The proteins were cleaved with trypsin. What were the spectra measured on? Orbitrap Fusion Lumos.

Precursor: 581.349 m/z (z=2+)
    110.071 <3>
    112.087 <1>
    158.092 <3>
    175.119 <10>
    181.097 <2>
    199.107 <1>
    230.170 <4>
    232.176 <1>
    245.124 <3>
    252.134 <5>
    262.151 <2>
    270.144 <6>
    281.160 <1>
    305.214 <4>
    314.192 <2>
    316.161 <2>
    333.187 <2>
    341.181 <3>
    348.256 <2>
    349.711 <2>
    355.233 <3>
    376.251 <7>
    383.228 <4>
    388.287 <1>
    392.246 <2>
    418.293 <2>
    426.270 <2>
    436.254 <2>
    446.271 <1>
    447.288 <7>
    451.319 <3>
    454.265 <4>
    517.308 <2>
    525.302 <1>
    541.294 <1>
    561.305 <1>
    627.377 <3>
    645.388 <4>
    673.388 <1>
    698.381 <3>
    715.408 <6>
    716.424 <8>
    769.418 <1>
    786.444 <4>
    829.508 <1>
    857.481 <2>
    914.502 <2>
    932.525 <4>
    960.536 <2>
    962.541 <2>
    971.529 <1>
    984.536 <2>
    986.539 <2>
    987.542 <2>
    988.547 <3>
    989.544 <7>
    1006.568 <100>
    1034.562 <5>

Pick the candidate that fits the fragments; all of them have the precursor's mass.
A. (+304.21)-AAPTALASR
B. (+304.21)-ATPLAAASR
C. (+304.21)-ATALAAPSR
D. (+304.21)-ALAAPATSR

(A)

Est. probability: 0.99
Ion assignments: 112.087 (imm. R-NH3) | 158.092 (y1-NH3) | 175.119 (y1) | 245.124 (y2-NH3) | 252.134 (internal APT-H2O) | 262.151 (y2) | 270.144 (internal APT) | 305.214 (intact tag) | 316.161 (y3-NH3) | 333.187 (y3) | 341.181 (internal APTA) | 348.256 (a1) | 376.251 (b1) | 383.228 (internal PTAL) | 446.271 (y4) | 447.288 (b2) | 454.265 (internal PTALA) | 517.308 (y5) | 541.294 (internal PTALAS) | 627.377 (b4-H2O) | 645.388 (b4) | 698.381 (y7-NH3) | 715.408 (y7) | 716.424 (b5) | 769.418 (y8-NH3) | 786.444 (y8) | 829.508 (b6)